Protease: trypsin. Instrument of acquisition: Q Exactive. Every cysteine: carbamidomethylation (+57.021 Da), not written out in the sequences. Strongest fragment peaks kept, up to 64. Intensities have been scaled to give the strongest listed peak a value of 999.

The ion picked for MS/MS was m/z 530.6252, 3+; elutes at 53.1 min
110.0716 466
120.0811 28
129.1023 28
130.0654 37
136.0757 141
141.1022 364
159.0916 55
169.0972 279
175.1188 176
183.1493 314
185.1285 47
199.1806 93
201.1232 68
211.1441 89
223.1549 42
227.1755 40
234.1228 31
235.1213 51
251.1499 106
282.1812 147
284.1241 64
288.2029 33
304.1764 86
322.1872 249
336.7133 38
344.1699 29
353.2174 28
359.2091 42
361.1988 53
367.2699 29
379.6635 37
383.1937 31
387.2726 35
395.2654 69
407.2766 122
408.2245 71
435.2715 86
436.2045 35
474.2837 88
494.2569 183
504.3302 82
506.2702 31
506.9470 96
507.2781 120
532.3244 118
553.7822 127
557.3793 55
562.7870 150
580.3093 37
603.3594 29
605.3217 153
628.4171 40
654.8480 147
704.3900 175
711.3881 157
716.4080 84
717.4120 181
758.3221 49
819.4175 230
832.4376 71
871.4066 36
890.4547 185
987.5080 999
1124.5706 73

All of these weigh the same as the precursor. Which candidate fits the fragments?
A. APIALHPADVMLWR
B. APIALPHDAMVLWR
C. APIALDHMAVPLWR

It is A, APIALHPADVMLWR. Per candidate, the matched b and y ions number 17 for A, 13 for B and 10 for C.

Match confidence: high
Peaks accounted for: {"175.1188": "y1", "361.1988": "y2", "474.2837": "y3", "605.3217": "y4", "704.3900": "y5", "819.4175": "y6", "890.4547": "y7", "987.5080": "y8", "494.2569": "y8^2+", "1124.5706": "y9", "562.7870": "y9^2+", "654.8480": "y11^2+", "711.3881": "y12^2+", "506.9470": "y13^3+", "169.0972": "b2", "282.1812": "b3", "353.2174": "b4", "603.3594": "b6", "344.1699": "y2-NH3", "553.7822": "y9-H2O^2+", "141.1022": "a2", "183.1493": "int. PI-CO", "185.1285": "int. IA", "211.1441": "int. PI", "223.1549": "int. LH-CO", "251.1499": "int. LH", "284.1241": "int. PAD", "322.1872": "int. ALH", "383.1937": "int. PADV", "395.2654": "int. PIAL", "435.2715": "int. IALH", "532.3244": "int. PIALH", "110.0716": "Imm-H", "159.0916": "Imm-W", "507.2781": "y13^3+ isotope"}